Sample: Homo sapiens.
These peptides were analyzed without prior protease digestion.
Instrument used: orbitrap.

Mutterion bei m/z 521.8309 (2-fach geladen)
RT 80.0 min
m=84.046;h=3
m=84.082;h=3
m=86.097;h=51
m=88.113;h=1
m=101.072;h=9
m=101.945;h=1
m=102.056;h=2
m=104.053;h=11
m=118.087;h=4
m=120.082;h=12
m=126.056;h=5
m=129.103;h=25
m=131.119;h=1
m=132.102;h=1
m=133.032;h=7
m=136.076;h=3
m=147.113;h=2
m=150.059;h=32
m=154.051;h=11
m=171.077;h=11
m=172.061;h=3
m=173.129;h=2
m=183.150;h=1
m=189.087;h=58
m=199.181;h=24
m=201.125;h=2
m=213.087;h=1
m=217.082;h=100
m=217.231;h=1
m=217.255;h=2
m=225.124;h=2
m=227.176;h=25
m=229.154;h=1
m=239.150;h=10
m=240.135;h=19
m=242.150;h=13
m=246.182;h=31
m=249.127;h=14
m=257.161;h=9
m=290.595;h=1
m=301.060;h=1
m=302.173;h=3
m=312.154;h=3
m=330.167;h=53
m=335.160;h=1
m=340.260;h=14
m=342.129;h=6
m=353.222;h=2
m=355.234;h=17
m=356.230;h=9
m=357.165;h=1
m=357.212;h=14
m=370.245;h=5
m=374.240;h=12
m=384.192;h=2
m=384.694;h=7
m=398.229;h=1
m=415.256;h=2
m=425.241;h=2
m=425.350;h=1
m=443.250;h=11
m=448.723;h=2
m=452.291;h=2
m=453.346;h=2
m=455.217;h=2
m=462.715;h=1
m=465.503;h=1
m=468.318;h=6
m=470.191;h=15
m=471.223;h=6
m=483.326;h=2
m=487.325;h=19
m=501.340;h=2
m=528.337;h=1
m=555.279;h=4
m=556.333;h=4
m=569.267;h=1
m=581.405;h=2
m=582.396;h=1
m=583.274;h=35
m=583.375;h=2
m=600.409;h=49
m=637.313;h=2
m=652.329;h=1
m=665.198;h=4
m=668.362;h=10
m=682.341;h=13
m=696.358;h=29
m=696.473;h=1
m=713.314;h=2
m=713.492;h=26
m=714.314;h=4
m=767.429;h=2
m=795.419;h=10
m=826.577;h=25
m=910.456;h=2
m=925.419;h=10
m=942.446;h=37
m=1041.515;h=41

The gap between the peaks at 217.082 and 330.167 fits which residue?
Gap 113.085: leucine or isoleucine (L/I), residue mass 113.084.

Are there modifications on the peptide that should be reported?
No reportable modification.

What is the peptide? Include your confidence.
1. SELILLQKV 99%

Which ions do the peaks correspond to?
84.046  imm E-H2O
84.082  imm K-NH3
86.097  imm L/I
101.072  imm Q
102.056  imm E
118.087  y1
189.087  a2
199.181  int. LI-CO
217.082  b2
227.176  int. LI
229.154  y2-NH3
242.150  int. LQ
246.182  y2
257.161  int. QK
302.173  a3
312.154  b3-H2O
330.167  b3
340.260  int. LIL
355.234  int. LLQ
356.230  y3-H2O
357.212  y3-NH3
370.245  int. LQK
374.240  y3
415.256  a4
425.241  b4-H2O
443.250  b4
453.346  int. LILL
468.318  int. ILLQ
483.326  int. LLQK
487.325  y4
528.337  a5
556.333  b5
600.409  y5
696.473  y6-NH3
713.492  y6
826.577  y7

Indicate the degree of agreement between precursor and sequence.
Calculation gives m/z 521.8290, hence an error of +3.7 ppm.

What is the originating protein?
eIF5-mimic protein 1 (BZW2, Q9Y6E2), residues 338 to 346.

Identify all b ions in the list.
b2, b3, b4 and b5.